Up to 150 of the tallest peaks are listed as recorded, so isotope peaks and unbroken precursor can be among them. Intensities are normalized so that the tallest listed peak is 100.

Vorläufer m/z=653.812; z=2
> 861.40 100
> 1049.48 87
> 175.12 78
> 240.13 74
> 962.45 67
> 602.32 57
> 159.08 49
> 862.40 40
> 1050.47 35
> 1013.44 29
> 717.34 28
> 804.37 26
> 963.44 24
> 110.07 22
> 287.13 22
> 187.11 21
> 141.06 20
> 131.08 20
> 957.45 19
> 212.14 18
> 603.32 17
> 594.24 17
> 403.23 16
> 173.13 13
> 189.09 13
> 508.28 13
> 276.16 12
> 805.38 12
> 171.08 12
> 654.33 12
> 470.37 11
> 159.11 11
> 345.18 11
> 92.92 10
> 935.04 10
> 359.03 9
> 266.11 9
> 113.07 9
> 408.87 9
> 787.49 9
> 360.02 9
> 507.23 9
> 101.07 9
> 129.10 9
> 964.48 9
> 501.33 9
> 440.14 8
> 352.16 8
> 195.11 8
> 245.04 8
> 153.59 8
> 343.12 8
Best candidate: GTVSTGSDAQLDR (99%)
Monoisotopic mass: 1305.6161 Da
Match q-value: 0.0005
From protein: Small ribosomal subunit protein bS1 (rpsA, A0A0K2G782)
Protein positions: 2-14
Fragment assignments:
* 175.12 = y1
* 403.23 = y3
* 602.32 = y5
* 717.34 = y6
* 804.37 = y7
* 861.40 = y8
* 962.45 = y9
* 1049.48 = y10
* 159.08 = b2
* 345.18 = b4
* 141.06 = b2-H2O
* 240.13 = b3-H2O
* 131.08 = a2
* 159.11 = internal-VS-CO
* 171.08 = internal-ST-H2O
* 187.11 = internal-VS
* 189.09 = internal-ST
* 101.07 = imm Q
* 603.32 = y5 isotope
* 805.38 = y7 isotope
* 862.40 = y8 isotope

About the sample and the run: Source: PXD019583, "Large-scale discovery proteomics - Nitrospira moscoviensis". Sampled organism(s): Nitrospira moscoviensis. Experimental condition: run type: fraction series; strain: M-1; genome: NZ_CP011801.1; material: cells; medium: NOB mineral salts medium with nitrite; setting: membrane bioreactor, steady state; extract: soluble protein fraction, high pH reversed-phase fractionated; fraction: high pH fraction 1. Peptides were generated by digestion with trypsin. Which instrument? Q Exactive.